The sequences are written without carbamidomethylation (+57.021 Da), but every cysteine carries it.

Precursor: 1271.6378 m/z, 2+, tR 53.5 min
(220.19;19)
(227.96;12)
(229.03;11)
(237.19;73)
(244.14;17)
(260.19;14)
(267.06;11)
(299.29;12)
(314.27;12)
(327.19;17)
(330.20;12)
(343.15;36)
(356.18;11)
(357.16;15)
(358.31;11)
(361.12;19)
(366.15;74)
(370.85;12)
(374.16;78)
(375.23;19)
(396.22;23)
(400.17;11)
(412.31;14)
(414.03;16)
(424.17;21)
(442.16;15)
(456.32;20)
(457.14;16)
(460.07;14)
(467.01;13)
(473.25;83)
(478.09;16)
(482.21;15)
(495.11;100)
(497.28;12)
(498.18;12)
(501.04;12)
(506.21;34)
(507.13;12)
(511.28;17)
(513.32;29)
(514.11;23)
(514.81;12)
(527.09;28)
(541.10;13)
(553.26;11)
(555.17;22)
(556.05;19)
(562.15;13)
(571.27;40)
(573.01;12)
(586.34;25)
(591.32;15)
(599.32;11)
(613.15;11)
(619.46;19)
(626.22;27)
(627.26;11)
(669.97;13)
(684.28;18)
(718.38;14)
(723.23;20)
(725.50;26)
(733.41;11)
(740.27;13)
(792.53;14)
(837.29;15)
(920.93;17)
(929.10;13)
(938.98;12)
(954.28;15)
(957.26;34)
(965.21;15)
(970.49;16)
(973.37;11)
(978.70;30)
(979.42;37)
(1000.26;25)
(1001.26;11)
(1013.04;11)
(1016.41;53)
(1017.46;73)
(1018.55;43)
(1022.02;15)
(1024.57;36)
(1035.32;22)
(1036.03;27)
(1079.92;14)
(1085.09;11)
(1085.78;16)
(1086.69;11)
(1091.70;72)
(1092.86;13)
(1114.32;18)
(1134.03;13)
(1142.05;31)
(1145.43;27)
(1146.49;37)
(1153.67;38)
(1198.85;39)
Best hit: VHEEPMNYNHSLPFNFIVNLK
Conf.: 99%
Calculated mass: 2541.2475 Da
Precursor mass error: +5.3 ppm
Share of listed intensity explained: 34%
Source protein: SPbeta prophage-derived glycosyltransferase SunS (sunS, O31986)
Stretches of unproven order: V1-H2, P5-M6, H10-L12, P13-N15, L20-K21
Peaks accounted for:
237.19: b2
260.19: y2
356.18: y3-H2O
357.16: y3-NH3
366.15: b3
374.16: y3
375.23: y3 isotope
473.25: y4
495.11: b4
586.34: y5
723.23: b6
733.41: y6
837.29: b7
1000.26: b8
1001.26: b8 isotope
1024.57: y17++
1091.70: y9
1092.86: y9 isotope
1114.32: b9
1142.05: b19++
1153.67: y19++

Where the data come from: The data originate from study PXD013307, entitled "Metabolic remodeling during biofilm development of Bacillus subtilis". Sample organism: Bacillus subtilis subsp. subtilis NCIB 3610 = ATCC 6051 = DSM 10. Sample conditions: strain: NCIB 3610; material: pellicle biofilm cells; time: 28 h. The proteins had been digested by trypsin. The experiment used HCD for fragmentation. Fragment masses are of low resolution, good to about 0.5 m/z.